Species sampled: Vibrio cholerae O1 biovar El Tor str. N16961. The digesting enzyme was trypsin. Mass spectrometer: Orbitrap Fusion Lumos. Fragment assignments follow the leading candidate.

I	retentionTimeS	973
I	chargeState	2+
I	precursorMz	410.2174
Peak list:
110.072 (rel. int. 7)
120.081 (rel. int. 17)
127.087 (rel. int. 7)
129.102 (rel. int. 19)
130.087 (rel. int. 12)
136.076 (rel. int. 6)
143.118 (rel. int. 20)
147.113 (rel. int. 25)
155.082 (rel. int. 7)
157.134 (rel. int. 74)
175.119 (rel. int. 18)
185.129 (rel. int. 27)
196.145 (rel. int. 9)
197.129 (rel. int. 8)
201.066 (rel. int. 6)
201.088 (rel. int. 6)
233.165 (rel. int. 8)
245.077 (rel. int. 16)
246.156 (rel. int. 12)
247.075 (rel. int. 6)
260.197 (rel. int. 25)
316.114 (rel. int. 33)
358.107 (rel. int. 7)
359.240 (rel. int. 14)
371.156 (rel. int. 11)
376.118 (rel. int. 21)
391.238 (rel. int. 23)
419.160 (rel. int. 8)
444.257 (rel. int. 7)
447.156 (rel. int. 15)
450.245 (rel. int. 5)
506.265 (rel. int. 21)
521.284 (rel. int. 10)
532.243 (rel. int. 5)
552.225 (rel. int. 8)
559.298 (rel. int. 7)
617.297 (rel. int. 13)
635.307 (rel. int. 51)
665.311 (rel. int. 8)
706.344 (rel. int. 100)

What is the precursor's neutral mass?
818.420 Da, from (m/z − 1.00728) × 2.

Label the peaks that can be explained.
y1 +K = 147.113; y2 +L = 260.197; y3 +M = 391.238; y4 +D = 506.265; y5 +E = 635.307; y6 +A = 706.344; b2 +LA = 185.129; y1-H2O = 129.102; y1-NH3 = 130.087; y5-H2O = 617.297; a2 = 157.134; internal-AE = 201.088; internal-ED = 245.077; internal-DM = 247.075; internal-AED = 316.114; internal-EDM-H2O = 358.107; internal-EDM = 376.118; internal-AEDM = 447.156

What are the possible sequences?
LAEDMLK
Probability: 99%
Next best: none close

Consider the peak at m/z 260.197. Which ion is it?
At m/z 260.197: y2, corresponding to the last 2 residues (LK), charge 1+.